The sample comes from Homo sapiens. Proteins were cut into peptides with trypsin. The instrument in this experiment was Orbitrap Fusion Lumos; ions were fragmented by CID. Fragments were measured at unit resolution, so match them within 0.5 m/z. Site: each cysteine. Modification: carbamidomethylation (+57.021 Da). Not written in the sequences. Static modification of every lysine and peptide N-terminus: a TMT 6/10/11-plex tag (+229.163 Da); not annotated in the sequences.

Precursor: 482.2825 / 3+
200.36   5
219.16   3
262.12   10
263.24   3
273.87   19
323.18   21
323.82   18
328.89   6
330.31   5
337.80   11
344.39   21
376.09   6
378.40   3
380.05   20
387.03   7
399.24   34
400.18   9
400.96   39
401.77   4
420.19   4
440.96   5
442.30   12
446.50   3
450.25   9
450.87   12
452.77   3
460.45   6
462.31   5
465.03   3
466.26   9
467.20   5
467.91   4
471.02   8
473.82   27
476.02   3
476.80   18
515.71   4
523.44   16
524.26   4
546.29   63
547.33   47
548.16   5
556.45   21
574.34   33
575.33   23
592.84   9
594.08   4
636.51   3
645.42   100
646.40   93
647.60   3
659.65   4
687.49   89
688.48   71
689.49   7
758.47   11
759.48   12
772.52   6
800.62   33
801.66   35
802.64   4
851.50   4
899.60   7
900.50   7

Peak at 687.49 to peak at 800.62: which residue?
The step is 113.13; leucine or isoleucine (L/I) has residue mass 113.08 and matches it.

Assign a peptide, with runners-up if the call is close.
VMNLIVFHSR, high

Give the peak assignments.
- 262.12: y2
- 273.87: y4++
- 323.18: y5++
- 344.39: b4++
- 380.05: y6++
- 399.24: y3
- 400.18: y3 isotope
- 400.96: b5++
- 442.30: b2-H2O
- 450.25: b6++
- 460.45: b2
- 546.29: y4
- 556.45: b3-H2O
- 574.34: b3
- 592.84: b8++
- 645.42: y5
- 687.49: b4
- 758.47: y6
- 800.62: b5
- 899.60: b6